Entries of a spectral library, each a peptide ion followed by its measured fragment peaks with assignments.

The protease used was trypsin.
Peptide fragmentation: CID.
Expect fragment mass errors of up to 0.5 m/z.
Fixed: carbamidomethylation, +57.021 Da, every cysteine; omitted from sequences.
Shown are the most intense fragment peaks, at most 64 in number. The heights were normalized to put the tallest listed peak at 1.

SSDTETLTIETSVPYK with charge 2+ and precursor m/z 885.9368
	peak 407.18 / 1.000 y3
	peak 408.25 / 0.164 y3+i
	peak 506.23 / 0.486 y4
	peak 507.27 / 0.227
	peak 593.15 / 0.123 a6 or y5
	peak 631.02 / 0.114
	peak 694.31 / 0.188 y6
	peak 695.26 / 0.105 y6+i
	peak 716.12 / 0.120
	peak 734.14 / 0.171 b7
	peak 735.22 / 0.122
	peak 789.30 / 0.205
	peak 789.92 / 0.119
	peak 817.22 / 0.226 b8-H2O
	peak 823.26 / 0.459 y7
	peak 824.20 / 0.187 y7+i
	peak 825.34 / 0.175
	peak 835.52 / 0.099
	peak 838.14 / 0.188
	peak 841.27 / 0.143
	peak 843.20 / 0.102
	peak 847.85 / 0.144
	peak 849.13 / 0.098
	peak 852.94 / 0.110
	peak 854.06 / 0.112
	peak 854.94 / 0.201
	peak 858.55 / 0.117
	peak 859.63 / 0.122
	peak 861.50 / 0.091
	peak 862.43 / 0.178
	peak 863.42 / 0.129
	peak 867.48 / 0.437
	peak 868.46 / 0.578
	peak 869.23 / 0.210
	peak 873.55 / 0.106
	peak 876.70 / 0.227
	peak 912.47 / 0.121
	peak 922.66 / 0.126
	peak 930.27 / 0.230
	peak 931.17 / 0.208
	peak 936.47 / 0.204 y8
	peak 937.35 / 0.149 y8+i
	peak 948.44 / 0.137 b9
	peak 954.42 / 0.230
	peak 955.59 / 0.097
	peak 987.19 / 0.095
	peak 1015.34 / 0.117
	peak 1037.31 / 0.265
	peak 1038.45 / 0.118
	peak 1074.16 / 0.107
	peak 1150.54 / 0.138 y10
	peak 1162.31 / 0.112
	peak 1163.50 / 0.159
	peak 1178.55 / 0.114 b11
	peak 1223.24 / 0.128
	peak 1247.35 / 0.163
	peak 1248.37 / 0.125
	peak 1265.43 / 0.157 b12
	peak 1328.36 / 0.123
	peak 1329.25 / 0.098
	peak 1346.54 / 0.395 b13-H2O
	peak 1347.56 / 0.203 b13-H2O+i
	peak 1364.59 / 0.150 b13
	peak 1365.49 / 0.118 b13+i
Estimated confidence: 0.99

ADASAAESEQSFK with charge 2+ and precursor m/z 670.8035
	peak 294.17 / 0.103 y2
	peak 327.05 / 0.103 b4-H2O
	peak 342.98 / 0.098
	peak 345.11 / 0.182 b4
	peak 381.23 / 0.332 y3
	peak 398.19 / 0.199 b5-H2O
	peak 416.07 / 0.156 b5
	peak 423.93 / 0.105
	peak 428.99 / 0.107
	peak 430.10 / 0.126
	peak 431.07 / 0.321
	peak 432.05 / 0.336
	peak 433.11 / 0.159
	peak 487.18 / 0.228 b6
	peak 502.82 / 0.163
	peak 505.71 / 0.298
	peak 509.15 / 0.142 y4
	peak 555.21 / 0.124
	peak 556.37 / 0.231
	peak 563.30 / 0.474
	peak 571.33 / 0.174
	peak 577.99 / 0.315 y11²⁺
	peak 592.06 / 0.096
	peak 598.27 / 0.128 b7-H2O
	peak 599.31 / 0.096
	peak 610.29 / 0.176
	peak 613.71 / 0.200
	peak 614.67 / 0.110
	peak 616.23 / 0.311 b7
	peak 617.27 / 0.253
	peak 622.08 / 0.101
	peak 628.43 / 0.112
	peak 629.19 / 0.165
	peak 635.33 / 0.210 y12²⁺
	peak 638.16 / 0.195 y5
	peak 639.18 / 0.144
	peak 640.36 / 0.096
	peak 643.98 / 0.100
	peak 644.78 / 0.125
	peak 648.53 / 0.144
	peak 652.27 / 0.284
	peak 653.11 / 0.800
	peak 653.95 / 0.588
	peak 661.94 / 1.000 precursor-H2O²⁺
	peak 662.65 / 0.338
	peak 663.94 / 0.129
	peak 718.35 / 0.120
	peak 725.33 / 0.545 y6
	peak 726.31 / 0.228 y6+i
	peak 727.59 / 0.243
	peak 764.33 / 0.117
	peak 770.70 / 0.203
	peak 854.39 / 0.551 y7
	peak 855.40 / 0.226 y7+i
	peak 925.39 / 0.466 y8
	peak 926.38 / 0.320 y8+i
	peak 940.97 / 0.177
	peak 960.29 / 0.129 b10
	peak 962.36 / 0.105
	peak 996.37 / 0.212 y9
	peak 997.39 / 0.099 y9+i
	peak 1010.34 / 0.107
	peak 1084.50 / 0.106
	peak 1125.38 / 0.102
Estimated confidence: 0.99

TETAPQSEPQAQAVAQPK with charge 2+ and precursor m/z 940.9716
	peak 314.14 / 0.049 b3-H2O
	peak 385.08 / 0.043 b4-H2O
	peak 442.12 / 0.040
	peak 443.24 / 0.099 y4
	peak 444.20 / 0.029 y4+i
	peak 542.34 / 0.043 y5
	peak 613.27 / 0.052 y6
	peak 614.37 / 0.055
	peak 679.25 / 0.036
	peak 697.19 / 0.032 b7-H2O
	peak 722.41 / 0.044
	peak 731.32 / 0.174 y14-H2O²⁺ or y14-NH3²⁺
	peak 732.38 / 0.030
	peak 739.81 / 0.918 y14²⁺
	peak 740.44 / 1.000
	peak 741.20 / 0.388
	peak 742.21 / 0.049
	peak 775.57 / 0.272 y15²⁺
	peak 776.76 / 0.114
	peak 794.12 / 0.030
	peak 795.73 / 0.064
	peak 808.28 / 0.084
	peak 809.37 / 0.066
	peak 817.03 / 0.060
	peak 826.36 / 0.432 b8-H2O or y16²⁺
	peak 827.43 / 0.135
	peak 828.30 / 0.061
	peak 844.29 / 0.225 b8
	peak 845.21 / 0.124 b8+i
	peak 897.30 / 0.032
	peak 904.12 / 0.086
	peak 905.55 / 0.049
	peak 906.34 / 0.052
	peak 909.30 / 0.072
	peak 910.06 / 0.033
	peak 914.69 / 0.052
	peak 917.83 / 0.032
	peak 922.59 / 0.069
	peak 923.44 / 0.177 y9-NH3 or b9-H2O
	peak 924.33 / 0.195 b9-NH3
	peak 932.44 / 0.115
	peak 933.44 / 0.032
	peak 1024.38 / 0.035
	peak 1037.55 / 0.775 y10
	peak 1038.54 / 0.592 y10+i
	peak 1039.51 / 0.215
	peak 1166.56 / 0.087 y11
	peak 1167.56 / 0.052 y11+i
	peak 1228.66 / 0.029
	peak 1235.57 / 0.029 y12-H2O
	peak 1253.59 / 0.122 y12
	peak 1254.62 / 0.089 y12+i
	peak 1268.53 / 0.029 b12
	peak 1438.54 / 0.045 b14
	peak 1439.55 / 0.042 b14+i
	peak 1440.79 / 0.042
	peak 1478.69 / 0.150 y14
	peak 1479.65 / 0.156 y14+i
	peak 1480.53 / 0.084
	peak 1510.68 / 0.049
	peak 1619.70 / 0.038 b16-H2O
	peak 1637.64 / 0.086 b16
	peak 1638.49 / 0.114
	peak 1639.61 / 0.052
Estimated confidence: 0.99